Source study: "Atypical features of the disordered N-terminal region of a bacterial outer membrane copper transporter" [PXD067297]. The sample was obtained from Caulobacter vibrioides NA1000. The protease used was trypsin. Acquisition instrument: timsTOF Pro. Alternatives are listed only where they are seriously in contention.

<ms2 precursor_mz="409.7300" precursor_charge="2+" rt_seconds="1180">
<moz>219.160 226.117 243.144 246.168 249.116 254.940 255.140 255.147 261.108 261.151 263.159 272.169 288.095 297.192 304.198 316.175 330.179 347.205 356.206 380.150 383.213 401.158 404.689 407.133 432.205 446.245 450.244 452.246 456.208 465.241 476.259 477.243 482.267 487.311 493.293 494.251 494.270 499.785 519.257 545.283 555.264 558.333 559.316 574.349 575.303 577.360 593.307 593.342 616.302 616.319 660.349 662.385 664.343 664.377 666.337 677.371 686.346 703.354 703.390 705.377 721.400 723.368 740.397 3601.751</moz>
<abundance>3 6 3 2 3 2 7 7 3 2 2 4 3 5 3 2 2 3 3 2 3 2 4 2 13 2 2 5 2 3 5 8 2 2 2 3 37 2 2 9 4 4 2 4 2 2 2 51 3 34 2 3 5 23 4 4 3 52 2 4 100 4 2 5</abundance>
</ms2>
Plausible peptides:
* PGAVFTAR [99%]
Modified residues: none
Molecular formula: C37H59N11O10
Error: +1.0 ppm
Source protein: Parvulin-like PPIase (CCNA_01971, A0A0H3C975)
Position in protein: 559-566
Taxon: Caulobacter vibrioides
Neutral mass: 817.445 Da
Order not fixed by the main ion series: T6-R8
Interpreted peaks: y3 at 347.205, y4 at 494.270, y5 at 593.342, y6 at 664.377, y7 at 721.400, b3 at 226.117, y3-NH3 at 330.179, y4-H2O at 476.259, y4-NH3 at 477.243, y7-H2O at 703.390